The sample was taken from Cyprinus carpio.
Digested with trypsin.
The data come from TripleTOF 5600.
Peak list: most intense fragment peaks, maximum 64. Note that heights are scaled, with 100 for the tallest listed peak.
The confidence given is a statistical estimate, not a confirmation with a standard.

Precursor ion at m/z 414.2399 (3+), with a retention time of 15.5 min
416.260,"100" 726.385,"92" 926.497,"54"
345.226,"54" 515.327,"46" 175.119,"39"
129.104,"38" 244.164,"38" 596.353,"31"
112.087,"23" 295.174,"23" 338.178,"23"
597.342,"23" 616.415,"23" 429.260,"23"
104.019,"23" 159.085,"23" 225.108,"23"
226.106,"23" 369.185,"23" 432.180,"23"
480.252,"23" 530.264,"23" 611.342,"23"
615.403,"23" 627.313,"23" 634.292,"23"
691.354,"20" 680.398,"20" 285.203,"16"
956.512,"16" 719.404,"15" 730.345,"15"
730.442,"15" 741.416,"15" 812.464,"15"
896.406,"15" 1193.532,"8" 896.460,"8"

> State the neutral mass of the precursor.
Taking the proton mass 1.00728 off the m/z and then multiplying by 3 gives 1239.698 Da.

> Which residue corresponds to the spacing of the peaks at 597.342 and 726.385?
Subtraction gives 129.043, which matches the residue mass of glutamate (E) (129.043).

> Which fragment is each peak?
416.26 (y4), 726.39 (b8), 926.50 (y10), 345.23 (y3), 515.33 (y5), 175.12 (y1), 112.09 (imm(R-NH3)), 597.34 (b7), 812.46 (y8)

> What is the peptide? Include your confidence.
{"VSKGGPAEVAGLR": 0.99}

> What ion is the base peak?
The annotation at m/z 416.260 is y4, which stands for the last 4 residues (AGLR), charge 1+.

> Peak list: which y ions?
y1, y3, y4, y5, y8 and y10.

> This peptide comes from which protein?
Tax1-binding protein 3 (LOC109054769, A0A8C1LYT4), residues 60 to 72; it is shared, with other genes numbering 2.

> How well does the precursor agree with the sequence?
Calculated m/z: 414.2385; error: +3.5 ppm.